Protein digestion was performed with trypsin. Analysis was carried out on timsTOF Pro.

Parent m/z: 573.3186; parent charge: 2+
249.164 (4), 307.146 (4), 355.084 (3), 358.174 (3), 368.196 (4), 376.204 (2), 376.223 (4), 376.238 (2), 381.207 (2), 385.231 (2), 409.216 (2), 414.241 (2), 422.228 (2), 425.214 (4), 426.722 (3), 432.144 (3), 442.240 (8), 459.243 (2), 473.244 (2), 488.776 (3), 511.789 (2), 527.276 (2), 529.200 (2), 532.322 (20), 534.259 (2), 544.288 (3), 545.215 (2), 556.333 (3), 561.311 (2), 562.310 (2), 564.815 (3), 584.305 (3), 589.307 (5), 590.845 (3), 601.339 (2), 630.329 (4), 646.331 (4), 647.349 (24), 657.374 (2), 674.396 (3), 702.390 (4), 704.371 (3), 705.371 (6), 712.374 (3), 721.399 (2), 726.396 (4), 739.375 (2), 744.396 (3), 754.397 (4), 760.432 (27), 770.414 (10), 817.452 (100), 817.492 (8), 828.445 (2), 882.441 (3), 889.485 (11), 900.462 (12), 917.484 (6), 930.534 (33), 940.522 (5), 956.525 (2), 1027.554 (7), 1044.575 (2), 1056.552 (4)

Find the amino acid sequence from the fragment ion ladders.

Taking the precursor at m/z 573.3186 with its charge of 2+, we get a neutral mass of 1144.623 Da.

From the C-terminus, the y series, with water plus one proton (19.018) as its origin:
y? 376.223: +357.205 = an open gap
y? 532.322: +156.099 = R
y? 647.349: +115.027 = D
y? 760.432: +113.083 = L/I
y? 817.452: +57.020 = G
y? 930.534: +113.082 = L/I
y? 1044.575: +114.041 = N
Step from the final y ion to the whole peptide (MH+): 101.05 = T

Reading from the N-terminal end, the b series starts at a proton (1.007):
b? 770.414: +769.407 = an open gap
b? 917.484: +147.070 = F
Subtracting water and the last b ion from MH+: 210.14 = a gap (could be L/I + P, in either order)

Reading, N- to C-terminus: TNLGLDRF[210.14] (unresolved stretches are given as masses). Read L as L or I.

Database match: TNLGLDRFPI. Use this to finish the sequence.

PI weighs 210.137, for the gap of 210.14.
Whole peptide: calculated 1144.624 Da, measured 1144.623.

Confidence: 99%
Peak labels: b4-H2O 368.20, y3 376.22, internal GLDR 442.24, b8^2+ 459.24, y4 532.32, y5-NH3 630.33, y5 647.35, y6 760.43, b7 770.41, y7 817.45, a8 889.49, b8-NH3 900.46, b8 917.48, y8 930.53, y9-NH3 1027.55, y9 1044.58